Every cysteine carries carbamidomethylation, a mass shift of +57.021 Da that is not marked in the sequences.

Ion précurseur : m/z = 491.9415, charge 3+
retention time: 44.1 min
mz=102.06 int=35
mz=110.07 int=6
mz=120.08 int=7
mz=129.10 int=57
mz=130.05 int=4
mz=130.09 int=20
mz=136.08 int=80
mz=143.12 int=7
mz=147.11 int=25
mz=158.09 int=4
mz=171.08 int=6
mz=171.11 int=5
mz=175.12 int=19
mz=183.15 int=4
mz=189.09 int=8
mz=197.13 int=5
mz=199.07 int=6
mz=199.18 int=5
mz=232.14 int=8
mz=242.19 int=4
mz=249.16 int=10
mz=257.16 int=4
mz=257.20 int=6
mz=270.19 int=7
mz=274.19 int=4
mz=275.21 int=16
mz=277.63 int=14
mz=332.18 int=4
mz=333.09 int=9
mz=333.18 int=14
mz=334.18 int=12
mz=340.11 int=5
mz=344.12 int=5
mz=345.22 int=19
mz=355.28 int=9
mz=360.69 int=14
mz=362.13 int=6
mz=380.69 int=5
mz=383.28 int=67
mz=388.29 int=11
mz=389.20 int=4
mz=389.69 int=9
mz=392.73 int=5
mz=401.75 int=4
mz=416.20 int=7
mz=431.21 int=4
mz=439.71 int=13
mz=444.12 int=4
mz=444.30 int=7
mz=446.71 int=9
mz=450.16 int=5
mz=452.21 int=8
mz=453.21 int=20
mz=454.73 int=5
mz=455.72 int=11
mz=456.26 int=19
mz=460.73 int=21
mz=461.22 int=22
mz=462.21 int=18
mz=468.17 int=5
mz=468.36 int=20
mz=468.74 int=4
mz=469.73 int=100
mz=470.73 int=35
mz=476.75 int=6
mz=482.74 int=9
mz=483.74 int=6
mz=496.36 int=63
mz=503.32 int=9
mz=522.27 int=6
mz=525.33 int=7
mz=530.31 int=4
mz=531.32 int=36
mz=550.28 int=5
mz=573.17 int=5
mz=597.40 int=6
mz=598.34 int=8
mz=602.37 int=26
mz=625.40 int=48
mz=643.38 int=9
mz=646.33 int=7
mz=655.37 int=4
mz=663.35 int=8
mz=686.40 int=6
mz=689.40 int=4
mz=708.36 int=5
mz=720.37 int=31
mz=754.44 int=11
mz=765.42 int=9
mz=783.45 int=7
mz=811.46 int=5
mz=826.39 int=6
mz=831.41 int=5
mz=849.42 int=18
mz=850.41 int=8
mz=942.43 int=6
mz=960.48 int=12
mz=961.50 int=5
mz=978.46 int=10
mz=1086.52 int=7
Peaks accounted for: {"147.11": "y1 +K", "275.21": "y2 +K", "388.29": "y3 +I", "503.32": "y4 +D", "663.35": "y5 +C", "332.18": "y5^2", "720.37": "y6 +G", "360.69": "y6^2", "849.42": "y7 +E", "978.46": "y8 +E", "270.19": "b2 +RL", "383.28": "b3 +L", "496.36": "b4 +I", "625.40": "b5 +E", "754.44": "b6 +E", "811.46": "b7 +G", "1086.52": "b9 +CD", "129.10": "y1-H2O", "130.09": "y1-NH3", "257.20": "y2-H2O", "831.41": "y7-H2O", "416.20": "y7-H2O^2", "355.28": "a3", "468.36": "a4", "333.09": "internal-GCD", "102.06": "Imm-E"}
Peptide call: RLLIEEGCDIKK (prob. 0.99)
Formula: C63H112N18O20S
Calculated mass: 1472.8021 Da
Mass error: +0.4 ppm
Matched intensity: 39%
Backbone bonds with an ion: 10 of 11
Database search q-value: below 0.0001
Protein match: Succinate--CoA ligase [ADP-forming] subunit beta (sucC, A0ABN3Z9V8)
Protein positions: 95-106
Organism: Bacillus atrophaeus
Measured neutral mass: 1472.803 Da
Residues the ladder does not order: R1-L2

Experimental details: This one is from Bacillus atrophaeus ATCC 9372. Sample details: strain: ATCC 9372; material: spores; extract: SDS-PAGE single band, trypsin digest. Peptides were generated by digestion with trypsin. What were the spectra measured on? Q Exactive HF.